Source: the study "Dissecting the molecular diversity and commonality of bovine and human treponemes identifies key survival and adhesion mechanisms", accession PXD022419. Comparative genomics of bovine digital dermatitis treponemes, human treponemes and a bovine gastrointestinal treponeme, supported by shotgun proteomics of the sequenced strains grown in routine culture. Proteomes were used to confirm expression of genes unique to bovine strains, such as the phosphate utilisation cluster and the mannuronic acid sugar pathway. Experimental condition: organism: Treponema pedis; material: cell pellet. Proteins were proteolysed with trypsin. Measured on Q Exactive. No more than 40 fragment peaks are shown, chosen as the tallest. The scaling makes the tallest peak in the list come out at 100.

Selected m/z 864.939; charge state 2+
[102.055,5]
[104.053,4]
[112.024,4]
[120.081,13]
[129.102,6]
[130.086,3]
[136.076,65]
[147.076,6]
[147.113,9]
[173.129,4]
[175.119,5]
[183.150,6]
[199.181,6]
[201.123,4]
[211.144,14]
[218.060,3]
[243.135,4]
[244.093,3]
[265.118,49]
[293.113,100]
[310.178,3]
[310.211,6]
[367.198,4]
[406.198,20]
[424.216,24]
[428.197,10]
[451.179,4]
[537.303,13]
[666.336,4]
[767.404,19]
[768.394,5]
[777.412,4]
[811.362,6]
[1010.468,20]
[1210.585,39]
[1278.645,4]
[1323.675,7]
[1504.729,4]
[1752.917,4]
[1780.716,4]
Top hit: YEIISLNETELGGYK - near certain
Molecular formula: C78H121N17O27
Bond coverage: 11 of 14
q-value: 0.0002
Protein: Peptide chain release factor 1 (prfA, S6A8L2)
Residues: 157-171
Observed mass: 1727.863 Da
Fragment assignments:
147.113,y1
310.178,y2
367.198,y3
424.216,y4
537.303,y5
666.336,y6
767.404,y7
1010.468,y9
1210.585,y11
1323.675,y12
293.113,b2
406.198,b3
129.102,y1-18
130.086,y1-17
265.118,a2
173.129,internal-IS-28
201.123,internal-IS
243.135,internal-EI
244.093,internal-NE
102.055,imm E
136.076,imm Y